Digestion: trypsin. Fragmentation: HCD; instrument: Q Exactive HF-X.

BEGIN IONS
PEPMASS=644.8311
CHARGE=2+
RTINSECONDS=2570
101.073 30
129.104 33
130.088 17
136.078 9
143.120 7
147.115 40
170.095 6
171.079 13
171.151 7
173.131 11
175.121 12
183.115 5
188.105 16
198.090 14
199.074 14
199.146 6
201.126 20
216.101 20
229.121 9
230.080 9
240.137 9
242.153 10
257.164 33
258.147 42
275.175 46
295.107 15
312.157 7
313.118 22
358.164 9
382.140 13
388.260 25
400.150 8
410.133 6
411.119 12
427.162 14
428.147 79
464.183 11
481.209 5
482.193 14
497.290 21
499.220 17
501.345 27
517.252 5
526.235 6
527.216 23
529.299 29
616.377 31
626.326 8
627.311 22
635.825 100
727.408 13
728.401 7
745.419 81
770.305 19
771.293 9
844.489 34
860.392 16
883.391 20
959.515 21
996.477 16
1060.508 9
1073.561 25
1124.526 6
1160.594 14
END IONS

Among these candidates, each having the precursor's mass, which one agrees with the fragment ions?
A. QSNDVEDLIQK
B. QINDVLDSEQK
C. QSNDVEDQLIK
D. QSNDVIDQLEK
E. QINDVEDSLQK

Option A, QSNDVEDLIQK.

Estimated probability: 99%
Assignments: 101.073 is a1, 129.104 is y1-H2O, 130.088 is y1-NH3, 147.115 is y1, 188.105 is a2, 198.090 is b2-H2O, 199.074 is b2-NH3, 201.126 is int(VE-CO), 216.101 is b2, 229.121 is int(VE), 230.080 is int(ND), 242.153 is int(IQ), 257.164 is y2-H2O, 258.147 is y2-NH3, 275.175 is y2, 313.118 is b3-NH3, 358.164 is int(EDL), 388.260 is y3, 427.162 is b4-H2O, 428.147 is b4-NH3, 501.345 is y4, 526.235 is b5-H2O, 527.216 is b5-NH3, 616.377 is y5, 635.825 is prec-H2O(2+), 727.408 is y6-H2O, 745.419 is y6, 770.305 is b7-H2O, 771.293 is b7-NH3, 844.489 is y7, 883.391 is b8-H2O, 959.515 is y8, 996.477 is b9-H2O, 1073.561 is y9, 1124.526 is b10-H2O, 1160.594 is y10